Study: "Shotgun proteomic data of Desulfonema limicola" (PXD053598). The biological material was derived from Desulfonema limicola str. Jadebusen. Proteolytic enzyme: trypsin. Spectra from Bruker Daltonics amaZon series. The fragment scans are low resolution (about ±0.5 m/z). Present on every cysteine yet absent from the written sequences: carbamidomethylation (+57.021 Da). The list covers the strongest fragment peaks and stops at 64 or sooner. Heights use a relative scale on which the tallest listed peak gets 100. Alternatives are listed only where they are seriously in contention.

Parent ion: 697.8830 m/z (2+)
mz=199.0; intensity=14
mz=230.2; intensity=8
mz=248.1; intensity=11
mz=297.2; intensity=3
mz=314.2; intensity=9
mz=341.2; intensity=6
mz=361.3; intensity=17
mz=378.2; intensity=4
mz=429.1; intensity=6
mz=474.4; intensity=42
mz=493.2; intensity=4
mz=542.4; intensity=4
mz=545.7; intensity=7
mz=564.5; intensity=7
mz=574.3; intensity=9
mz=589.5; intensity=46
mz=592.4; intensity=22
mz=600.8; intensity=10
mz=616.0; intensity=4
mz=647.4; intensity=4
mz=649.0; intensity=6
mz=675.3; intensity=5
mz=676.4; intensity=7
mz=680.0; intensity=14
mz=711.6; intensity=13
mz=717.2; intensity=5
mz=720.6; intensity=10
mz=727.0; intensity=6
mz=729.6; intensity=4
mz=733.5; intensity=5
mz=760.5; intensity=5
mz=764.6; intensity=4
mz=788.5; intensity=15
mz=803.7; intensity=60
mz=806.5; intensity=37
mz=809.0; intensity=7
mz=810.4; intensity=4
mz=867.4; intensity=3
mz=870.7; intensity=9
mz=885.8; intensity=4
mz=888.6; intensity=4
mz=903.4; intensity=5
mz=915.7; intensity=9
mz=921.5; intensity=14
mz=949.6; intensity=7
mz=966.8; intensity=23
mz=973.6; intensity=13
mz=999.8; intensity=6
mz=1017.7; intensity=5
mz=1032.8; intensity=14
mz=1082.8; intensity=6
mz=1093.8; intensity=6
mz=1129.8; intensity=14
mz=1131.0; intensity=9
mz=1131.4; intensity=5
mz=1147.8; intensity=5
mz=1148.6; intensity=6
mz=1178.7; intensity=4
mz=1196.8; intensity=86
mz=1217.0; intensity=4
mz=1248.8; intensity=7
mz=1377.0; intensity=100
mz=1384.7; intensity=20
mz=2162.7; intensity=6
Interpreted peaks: y2 248.1 | y3 361.3 | y4 474.4 | y5 589.5 | y7 803.7 | y8 966.8 | y10 1196.8 | b2 199.0 | b3 314.2 | b4 429.1 | b5 592.4 | b7 806.5 | b8 921.5 | b10 1147.8 | b11 1248.8 | y2-H2O 230.2 | y8-NH3 949.6 | y10-H2O 1178.7 | b3-NH3 297.2 | b5-H2O 574.3 | b6-H2O 675.3 | b6-NH3 676.4 | b7-H2O 788.5 | b8-H2O 903.4 | b9-NH3 1017.7 | b10-H2O 1129.8 | a5 564.5 | b10-H2O M+1 1131.0
Sequences that fit:
1. VVDDYTIDIITK (0.99)
Formula: C63H103N13O22; Precursor mass error: +12.5 ppm; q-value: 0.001; Protein: Extracellular solute-binding protein, family 5 (dnl_63590, A0A975BEN9); Residues: 136-147; Protein's organism: Desulfonema limicola; Residues whose order the peaks leave open: T6-I7